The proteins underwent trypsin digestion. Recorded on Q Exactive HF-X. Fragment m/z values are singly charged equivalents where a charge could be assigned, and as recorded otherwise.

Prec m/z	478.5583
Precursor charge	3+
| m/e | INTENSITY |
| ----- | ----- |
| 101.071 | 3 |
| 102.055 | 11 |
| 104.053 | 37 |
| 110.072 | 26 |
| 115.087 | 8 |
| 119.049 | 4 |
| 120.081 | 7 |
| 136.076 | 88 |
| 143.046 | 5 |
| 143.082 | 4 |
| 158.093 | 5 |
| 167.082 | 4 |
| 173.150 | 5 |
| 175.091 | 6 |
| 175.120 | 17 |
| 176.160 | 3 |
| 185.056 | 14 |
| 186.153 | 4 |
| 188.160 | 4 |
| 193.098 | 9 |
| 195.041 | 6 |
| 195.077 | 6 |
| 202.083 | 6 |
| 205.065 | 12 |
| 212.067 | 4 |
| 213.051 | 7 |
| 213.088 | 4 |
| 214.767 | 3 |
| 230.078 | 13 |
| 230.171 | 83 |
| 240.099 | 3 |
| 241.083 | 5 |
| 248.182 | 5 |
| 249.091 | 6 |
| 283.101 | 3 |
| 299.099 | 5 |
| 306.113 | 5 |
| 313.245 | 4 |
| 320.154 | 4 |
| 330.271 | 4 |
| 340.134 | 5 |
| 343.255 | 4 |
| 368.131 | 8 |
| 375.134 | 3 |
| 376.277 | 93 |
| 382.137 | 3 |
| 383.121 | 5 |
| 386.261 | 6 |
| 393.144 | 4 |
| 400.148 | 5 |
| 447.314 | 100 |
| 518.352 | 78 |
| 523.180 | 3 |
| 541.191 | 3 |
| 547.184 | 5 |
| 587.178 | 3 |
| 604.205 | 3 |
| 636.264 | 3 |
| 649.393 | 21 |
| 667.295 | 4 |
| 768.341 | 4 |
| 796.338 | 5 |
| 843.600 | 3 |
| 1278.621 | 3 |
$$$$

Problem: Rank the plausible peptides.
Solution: DNSTM(ox)GYMAAK(tmt) (confidence 0.99)

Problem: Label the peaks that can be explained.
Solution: {"104.053": "immonium M", "115.087": "internal AA-CO", "136.076": "immonium Y", "143.082": "internal AA", "202.083": "a2", "205.065": "internal M(ox)G", "212.067": "b2-H2O", "213.051": "b2-NH3", "230.078": "b2", "230.171": "whole tag", "249.091": "internal TM(ox)", "299.099": "b3-H2O", "306.113": "internal TM(ox)G", "368.131": "internal M(ox)GY", "376.277": "y1", "393.144": "internal STM(ox)G", "400.148": "b4-H2O", "447.314": "y2", "518.352": "y3", "547.184": "b5-H2O", "604.205": "b6-H2O", "649.393": "y4"}

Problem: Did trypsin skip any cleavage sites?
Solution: None present.

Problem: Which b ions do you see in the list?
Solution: b2.

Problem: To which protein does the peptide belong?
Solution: Heat shock protein HSP 90-alpha (HSP90AA1, P07900), residues 621 to 631.